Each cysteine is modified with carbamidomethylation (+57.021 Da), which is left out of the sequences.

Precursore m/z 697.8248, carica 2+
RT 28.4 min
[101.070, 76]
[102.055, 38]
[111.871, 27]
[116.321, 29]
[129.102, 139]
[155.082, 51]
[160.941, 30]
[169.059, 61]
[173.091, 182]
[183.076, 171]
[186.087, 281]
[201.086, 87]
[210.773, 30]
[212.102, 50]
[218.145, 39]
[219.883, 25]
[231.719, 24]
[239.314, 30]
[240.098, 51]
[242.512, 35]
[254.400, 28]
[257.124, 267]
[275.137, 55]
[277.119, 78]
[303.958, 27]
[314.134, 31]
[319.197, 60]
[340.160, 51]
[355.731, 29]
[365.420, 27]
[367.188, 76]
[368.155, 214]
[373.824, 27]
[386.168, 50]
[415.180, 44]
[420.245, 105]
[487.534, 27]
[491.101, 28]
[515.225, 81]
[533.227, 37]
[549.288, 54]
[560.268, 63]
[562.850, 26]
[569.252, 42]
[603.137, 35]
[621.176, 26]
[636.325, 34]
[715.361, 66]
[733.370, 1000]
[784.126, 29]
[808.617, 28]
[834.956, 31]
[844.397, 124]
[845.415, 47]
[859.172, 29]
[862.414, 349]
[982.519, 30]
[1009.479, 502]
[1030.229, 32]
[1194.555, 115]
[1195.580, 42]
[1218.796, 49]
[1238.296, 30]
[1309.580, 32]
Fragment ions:
- y(3), 319.197
- y(4), 420.245
- y(5), 549.288
- y(6), 636.325
- y(7), 733.370
- y(7)++, 367.188
- y(8), 862.414
- y(9), 1009.479
- y(11), 1194.555
- b(2), 201.086
- b(4), 386.168
- b(5), 533.227
- y(1)-H2O, 129.102
- y(7)-H2O, 715.361
- y(8)-H2O, 844.397
- y(10)-H2O++, 560.268
- b(2)-H2O, 183.076
- b(3)-H2O, 240.098
- b(4)-H2O, 368.155
- b(5)-H2O, 515.225
- a(1), 102.055
- a(2), 173.091
- int(GQ), 186.087
- int(AGQ), 257.124
- int(FE), 277.119
- int(EPS), 314.134
- int(PSET), 415.180
- imm. Q, 101.070
Ranking:
  EAGQFEPSETTAK: 99%
Mods: none
Chemical formula: C59H91N15O24
Calculated monoisotopic mass: 1393.6361 Da
Mass error: -0.8 ppm
Precursor neutral mass: 1393.635 Da
Residues the ladder does not order: E1-A2, G3-Q4, T11-K13

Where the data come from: Sample species: Homo sapiens. How were the ions fragmented? By HCD.